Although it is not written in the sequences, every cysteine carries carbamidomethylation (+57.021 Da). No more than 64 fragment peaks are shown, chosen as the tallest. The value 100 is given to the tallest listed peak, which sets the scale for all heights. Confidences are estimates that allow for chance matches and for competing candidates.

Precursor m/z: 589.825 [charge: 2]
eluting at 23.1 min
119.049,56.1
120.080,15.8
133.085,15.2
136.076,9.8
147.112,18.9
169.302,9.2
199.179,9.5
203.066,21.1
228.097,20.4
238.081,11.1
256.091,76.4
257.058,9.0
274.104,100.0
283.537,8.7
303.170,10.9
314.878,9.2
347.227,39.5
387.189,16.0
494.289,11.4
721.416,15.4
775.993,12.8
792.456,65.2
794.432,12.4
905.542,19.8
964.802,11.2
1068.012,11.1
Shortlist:
#1 (+27.99)-SSAIANLFSIK (65%)
#2 SS(+27.99)AIANLFSIK (10%)
#3 S(+27.99)SAIANLFSIK (10%)
These differ only in where the modification sits.
Neutral mass: 1177.635 Da
Fragment ions for the leading candidate: {"y1": 147.11, "y3": 347.23, "y4": 494.29, "y6": 721.42, "y7": 792.46, "y8": 905.54, "b2": 203.07, "b3": 274.10, "b4": 387.19, "b3-H2O": 256.09, "F immonium": 120.08}

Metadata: Species in the dataset: Dictyostelium discoideum and Salmonella enterica subsp. enterica serovar Typhimurium str. 14028S. Sample conditions: fraction: gel slice 1. Digestion enzyme: trypsin. Fragmentation: HCD; instrument: Q Exactive.